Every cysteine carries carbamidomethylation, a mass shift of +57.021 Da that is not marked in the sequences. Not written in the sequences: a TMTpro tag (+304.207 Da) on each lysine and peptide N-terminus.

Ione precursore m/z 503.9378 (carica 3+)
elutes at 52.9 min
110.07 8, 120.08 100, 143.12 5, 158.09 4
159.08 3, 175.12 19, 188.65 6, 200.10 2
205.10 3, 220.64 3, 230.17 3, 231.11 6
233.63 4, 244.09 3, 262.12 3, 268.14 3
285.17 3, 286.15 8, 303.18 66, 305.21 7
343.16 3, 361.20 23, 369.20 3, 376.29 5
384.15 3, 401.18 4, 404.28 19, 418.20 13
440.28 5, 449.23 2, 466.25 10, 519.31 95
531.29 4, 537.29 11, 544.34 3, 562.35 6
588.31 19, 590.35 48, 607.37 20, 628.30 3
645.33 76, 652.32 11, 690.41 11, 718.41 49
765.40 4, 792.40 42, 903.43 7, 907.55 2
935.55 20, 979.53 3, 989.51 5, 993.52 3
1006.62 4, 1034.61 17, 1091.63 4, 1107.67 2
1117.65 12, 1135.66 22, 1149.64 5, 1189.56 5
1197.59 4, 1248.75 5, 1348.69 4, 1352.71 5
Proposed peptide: VDAQFGGIDQR
Conf.: 0.99
Lower-ranked matches: none found
Calculated monoisotopic mass: 1508.7908 Da; Source protein: Tyrosine--tRNA ligase, cytoplasmic (Yars1, Q4KM49); Protein positions: 179-189; Protein's organism: Rattus norvegicus; Measured neutral mass: 1508.792 Da; Order not fixed by the main ion series: none
Assignments: {"120.08": "imm(F)", "158.09": "y1-17", "175.12": "y1", "200.10": "int AQ", "205.10": "int FG", "244.09": "int DQ", "262.12": "int FGG", "285.17": "y2-18", "286.15": "y2-17", "303.18": "y2", "305.21": "intact tag", "376.29": "a1", "401.18": "y3-17", "404.28": "b1", "418.20": "y3", "519.31": "b2", "531.29": "y4", "562.35": "a3", "588.31": "y5", "590.35": "b3", "628.30": "y6-17", "645.33": "y6", "690.41": "a4", "718.41": "b4", "792.40": "y7", "903.43": "y8-17"}

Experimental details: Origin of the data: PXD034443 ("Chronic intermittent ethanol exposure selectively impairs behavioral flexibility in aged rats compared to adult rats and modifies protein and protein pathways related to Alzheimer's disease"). Derived from Rattus norvegicus. The sample: material: hippocampus; time: aged (70 weeks old at start); tmt mix: ethanol gavage and water gavage rats; fraction: 20. Digested with trypsin. For these measurements the instrument was Q Exactive HF.